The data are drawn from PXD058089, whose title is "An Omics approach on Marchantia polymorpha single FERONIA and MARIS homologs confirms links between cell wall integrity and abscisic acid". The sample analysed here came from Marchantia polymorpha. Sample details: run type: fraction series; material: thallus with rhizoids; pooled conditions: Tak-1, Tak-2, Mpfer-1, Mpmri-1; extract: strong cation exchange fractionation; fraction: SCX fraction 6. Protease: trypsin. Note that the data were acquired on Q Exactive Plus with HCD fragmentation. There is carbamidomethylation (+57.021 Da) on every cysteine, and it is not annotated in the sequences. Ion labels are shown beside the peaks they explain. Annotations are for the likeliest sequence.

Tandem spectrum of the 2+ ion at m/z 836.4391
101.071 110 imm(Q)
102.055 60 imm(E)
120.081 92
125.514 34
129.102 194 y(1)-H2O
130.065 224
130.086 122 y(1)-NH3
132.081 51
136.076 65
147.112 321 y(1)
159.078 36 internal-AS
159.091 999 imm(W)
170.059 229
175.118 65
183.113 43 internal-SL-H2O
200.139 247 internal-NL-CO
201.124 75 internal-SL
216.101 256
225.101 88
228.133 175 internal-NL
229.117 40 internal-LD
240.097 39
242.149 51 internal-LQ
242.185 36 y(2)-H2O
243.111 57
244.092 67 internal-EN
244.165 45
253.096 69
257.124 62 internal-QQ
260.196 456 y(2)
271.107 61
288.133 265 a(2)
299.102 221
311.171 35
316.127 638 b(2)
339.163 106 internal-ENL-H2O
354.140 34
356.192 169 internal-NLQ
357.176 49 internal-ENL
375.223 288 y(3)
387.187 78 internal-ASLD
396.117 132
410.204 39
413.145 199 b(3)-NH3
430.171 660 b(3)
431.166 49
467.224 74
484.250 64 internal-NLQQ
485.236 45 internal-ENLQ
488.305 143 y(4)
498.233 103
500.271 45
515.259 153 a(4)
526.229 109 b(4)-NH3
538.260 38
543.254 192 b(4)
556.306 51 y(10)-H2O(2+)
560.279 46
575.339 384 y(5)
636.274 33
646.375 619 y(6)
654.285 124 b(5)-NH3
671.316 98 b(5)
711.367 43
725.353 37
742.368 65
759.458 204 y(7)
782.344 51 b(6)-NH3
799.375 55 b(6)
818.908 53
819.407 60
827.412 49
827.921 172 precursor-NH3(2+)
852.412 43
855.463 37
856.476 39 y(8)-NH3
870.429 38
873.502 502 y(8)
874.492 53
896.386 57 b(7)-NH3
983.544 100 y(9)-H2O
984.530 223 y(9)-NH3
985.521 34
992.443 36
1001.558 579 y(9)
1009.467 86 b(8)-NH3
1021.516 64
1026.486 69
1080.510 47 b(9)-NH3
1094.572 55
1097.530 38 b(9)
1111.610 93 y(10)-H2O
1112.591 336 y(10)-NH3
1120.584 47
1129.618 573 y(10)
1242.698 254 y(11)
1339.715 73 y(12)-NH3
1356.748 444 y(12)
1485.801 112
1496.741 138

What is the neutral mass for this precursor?
Multiplying (m/z − 1.00728) by 2 gives a neutral mass of 1670.864 Da.

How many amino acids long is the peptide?
Residues: 14.

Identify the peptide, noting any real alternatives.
{"WENLQQNIASLDIK": "firm, 99%"}

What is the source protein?
NADP-dependent oxidoreductase domain-containing protein (AXG93_2789s1170, A0A176W814), residues 279 to 292.